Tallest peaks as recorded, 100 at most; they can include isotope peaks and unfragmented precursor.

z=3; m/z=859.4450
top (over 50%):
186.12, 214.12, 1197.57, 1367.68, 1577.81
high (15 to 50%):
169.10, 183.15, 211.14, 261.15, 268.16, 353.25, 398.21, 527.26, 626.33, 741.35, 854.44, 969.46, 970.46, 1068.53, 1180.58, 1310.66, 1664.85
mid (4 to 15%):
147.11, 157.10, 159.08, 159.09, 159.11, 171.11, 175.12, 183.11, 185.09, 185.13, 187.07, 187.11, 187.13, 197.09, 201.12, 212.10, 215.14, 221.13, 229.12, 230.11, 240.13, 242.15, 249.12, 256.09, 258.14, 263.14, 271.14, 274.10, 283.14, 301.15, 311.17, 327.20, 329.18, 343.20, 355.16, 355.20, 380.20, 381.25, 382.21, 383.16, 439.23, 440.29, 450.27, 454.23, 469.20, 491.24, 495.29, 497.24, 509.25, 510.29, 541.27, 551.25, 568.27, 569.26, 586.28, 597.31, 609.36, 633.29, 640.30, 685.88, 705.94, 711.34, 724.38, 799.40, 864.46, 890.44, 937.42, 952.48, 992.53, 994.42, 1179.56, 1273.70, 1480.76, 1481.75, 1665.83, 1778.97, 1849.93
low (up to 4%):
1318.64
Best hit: NVGESVAAALSPLGIEVDIDVEHGGK 0.99
Elemental formula: C111H182N30O40 | Calculated mass: 2575.3130 Da | Matched intensity: 75% | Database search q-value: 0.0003 | Protein: Sequestosome-1 (SQSTM1, Q13501) | Species: Homo sapiens | Observed mass: 2575.313 Da | Residues the ladder does not order: N1-V2, E4-V6
Interpreted peaks: 147.11 -> y1; 157.10 -> internal VG; 159.08 -> internal GE-CO; 171.11 -> internal VA; 183.11 -> internal LS-H2O; 183.15 -> internal PL-CO; 185.09 -> internal SP; 185.13 -> internal AL; 186.12 -> a2; 187.07 -> internal GE; 187.11 -> y2-NH3; 187.13 -> a2 isotope; 197.09 -> b2-NH3; 201.12 -> internal LS; 211.14 -> internal PL; 214.12 -> b2; 229.12 -> internal EV; 240.13 -> internal SVA-H2O; 242.15 -> internal VAA; 256.09 -> internal GES-H2O; 258.14 -> internal SVA; 261.15 -> y3; 268.16 -> internal PLG; 271.14 -> b3; 274.10 -> internal GES; 327.20 -> internal AAAL; 329.18 -> internal SVAA; 343.20 -> internal AALS; 355.20 -> internal SPLG; 380.20 -> y4-H2O; 381.25 -> internal PLGI; 383.16 -> b4-NH3; 398.21 -> y4; 469.20 -> b5-H2O; 509.25 -> y5-H2O; 510.29 -> internal PLGIE; 527.26 -> y5; 568.27 -> b6-H2O; 586.28 -> b6; 609.36 -> internal PLGIEV; 626.33 -> y6; 640.30 -> b7-NH3; 711.34 -> b8-NH3; 741.35 -> y7; 799.40 -> b9; 854.44 -> y8; 969.46 -> y9; 1068.53 -> y10; 1179.56 -> y11-H2O; 1197.57 -> y11; 1310.66 -> y12; 1367.68 -> y13; 1480.76 -> y14; 1577.81 -> y15; 1664.85 -> y16

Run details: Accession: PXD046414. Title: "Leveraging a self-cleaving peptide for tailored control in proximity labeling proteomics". The sample comes from Homo sapiens. The sample: material: cells; extract: streptavidin pull-down of biotinylated proteins. The protease used was trypsin. Data were collected on Q Exactive HF. Fragment m/z values are singly charged equivalents where a charge could be assigned, and as recorded otherwise.